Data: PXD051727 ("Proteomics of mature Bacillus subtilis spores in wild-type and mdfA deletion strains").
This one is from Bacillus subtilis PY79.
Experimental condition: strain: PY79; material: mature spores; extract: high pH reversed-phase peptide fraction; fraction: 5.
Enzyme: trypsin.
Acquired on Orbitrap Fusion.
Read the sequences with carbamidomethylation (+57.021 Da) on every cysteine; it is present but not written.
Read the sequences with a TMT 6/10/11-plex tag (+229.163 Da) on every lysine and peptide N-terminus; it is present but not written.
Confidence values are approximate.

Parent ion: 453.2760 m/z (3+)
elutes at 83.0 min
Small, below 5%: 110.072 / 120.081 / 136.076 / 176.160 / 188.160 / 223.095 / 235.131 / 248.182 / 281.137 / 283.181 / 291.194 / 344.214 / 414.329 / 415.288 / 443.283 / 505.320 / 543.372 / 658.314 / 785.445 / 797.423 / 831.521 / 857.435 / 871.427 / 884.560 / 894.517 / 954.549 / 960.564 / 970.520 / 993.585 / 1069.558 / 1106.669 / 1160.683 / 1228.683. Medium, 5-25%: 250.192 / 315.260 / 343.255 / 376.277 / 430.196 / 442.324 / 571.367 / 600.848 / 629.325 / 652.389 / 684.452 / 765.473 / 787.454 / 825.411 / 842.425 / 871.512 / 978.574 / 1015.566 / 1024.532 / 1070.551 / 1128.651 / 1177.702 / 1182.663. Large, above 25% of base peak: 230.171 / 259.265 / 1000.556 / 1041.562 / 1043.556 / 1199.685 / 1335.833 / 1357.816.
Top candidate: LVELFEK and a sodium ion in place of a proton (+21.982 Da), position not fixed by the fragments
Chance of being right: 90%
Protein's organism: Bacillus subtilis | Measured neutral mass: 1356.806 Da
Peak labels: 1357.82 is p | 230.17 is tag ion | 787.45 is y4 | 571.37 is b3 | 343.26 is b1 | 376.28 is y1 | 442.32 is b2 | 315.26 is a1 | 684.45 is b4 | 1015.57 is y6 | 543.37 is a3 | 831.52 is b5 | 120.08 is Imm-F | 414.33 is a2